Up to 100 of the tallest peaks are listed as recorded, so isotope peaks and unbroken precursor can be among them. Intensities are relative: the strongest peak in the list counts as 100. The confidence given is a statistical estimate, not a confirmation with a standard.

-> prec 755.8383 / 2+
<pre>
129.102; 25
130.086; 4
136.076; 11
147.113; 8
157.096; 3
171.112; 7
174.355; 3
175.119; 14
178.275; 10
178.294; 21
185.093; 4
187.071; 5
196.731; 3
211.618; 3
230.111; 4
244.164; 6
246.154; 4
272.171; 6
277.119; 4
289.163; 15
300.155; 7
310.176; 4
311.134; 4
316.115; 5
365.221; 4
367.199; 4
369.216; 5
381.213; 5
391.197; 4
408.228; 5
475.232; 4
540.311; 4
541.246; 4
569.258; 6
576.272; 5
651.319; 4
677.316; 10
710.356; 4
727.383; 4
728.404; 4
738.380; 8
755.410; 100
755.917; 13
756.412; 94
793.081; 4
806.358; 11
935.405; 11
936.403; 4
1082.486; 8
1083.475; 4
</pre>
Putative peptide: LGEEFEETTADNR
Conf.: very high, 99%
Error: +2.5 ppm
Bonds covered: 10 of 12
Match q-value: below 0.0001
Matched peaks: 171.11 b2, 175.12 y1, 289.16 y2, 300.16 b3, 316.12 GEE internal, 475.23 y4, 576.27 b5, 677.32 y6, 806.36 y7, 935.41 b8, 936.40 b8 iso1, 1082.49 y9

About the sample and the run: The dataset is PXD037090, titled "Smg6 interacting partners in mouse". organism=Mus musculus. Sample details: material: chromatoid body from testis; genotype: Smg6 germ-cell conditional knockout (Ngn3-Cre); extract: DDX4 immunoprecipitation (chromatoid body isolation). Protease: trypsin. The spectra come from LTQ Orbitrap Elite, and fragmentation was by HCD.